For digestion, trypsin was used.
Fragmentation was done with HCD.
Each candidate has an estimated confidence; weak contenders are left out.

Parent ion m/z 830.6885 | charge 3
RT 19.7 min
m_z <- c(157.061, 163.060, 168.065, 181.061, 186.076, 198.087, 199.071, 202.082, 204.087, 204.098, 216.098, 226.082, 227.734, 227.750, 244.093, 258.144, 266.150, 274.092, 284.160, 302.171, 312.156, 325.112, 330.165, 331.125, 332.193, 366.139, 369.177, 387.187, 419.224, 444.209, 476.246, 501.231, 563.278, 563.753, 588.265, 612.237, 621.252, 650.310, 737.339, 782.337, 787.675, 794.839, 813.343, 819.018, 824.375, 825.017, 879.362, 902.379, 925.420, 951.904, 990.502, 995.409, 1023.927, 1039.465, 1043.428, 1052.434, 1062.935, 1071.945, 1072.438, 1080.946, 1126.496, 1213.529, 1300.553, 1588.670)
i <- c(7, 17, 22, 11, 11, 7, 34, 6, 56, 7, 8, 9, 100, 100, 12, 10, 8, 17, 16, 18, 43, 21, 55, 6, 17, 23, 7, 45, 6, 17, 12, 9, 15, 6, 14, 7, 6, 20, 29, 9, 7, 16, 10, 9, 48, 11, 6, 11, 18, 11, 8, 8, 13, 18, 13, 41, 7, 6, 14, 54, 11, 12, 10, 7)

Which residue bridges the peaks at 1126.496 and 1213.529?
Observed 87.033, residue mass 87.032, matched to serine (S).

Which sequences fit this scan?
{"(ac)-SSLGGGSQDAGGSSSSSNTSSSSGSGQK": 0.99}

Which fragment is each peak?
198.087 is SQ-H2O internal; 199.071 is b2-H2O; 202.082 is SN internal; 216.098 is SQ internal; 244.093 is QD internal; 258.144 is y2-NH3; 302.171 is a3; 312.156 is b3-H2O; 330.165 is b3; 331.125 is SQD internal; 332.193 is y3; 369.177 is y8^2; 387.187 is b4; 419.224 is y4; 444.209 is b5; 476.246 is y5; 501.231 is b6; 563.278 is y6; 563.753 is y12^2; 588.265 is b7; 650.310 is y7; 737.339 is y8; 787.675 is y27^3; 794.839 is y18^2; 813.343 is b9-H2O; 824.375 is y9; 825.017 is prec-NH3^3; 879.362 is y20-NH3^2; 902.379 is b10; 925.420 is y10; 951.904 is y21^2; 995.409 is y22^2; 1023.927 is y23^2; 1039.465 is y11; 1043.428 is y24-H2O^2; 1052.434 is y24^2; 1071.945 is y25-H2O^2; 1072.438 is y25-NH3^2; 1080.946 is y25^2; 1126.496 is y12; 1213.529 is y13; 1300.553 is y14; 1588.670 is y18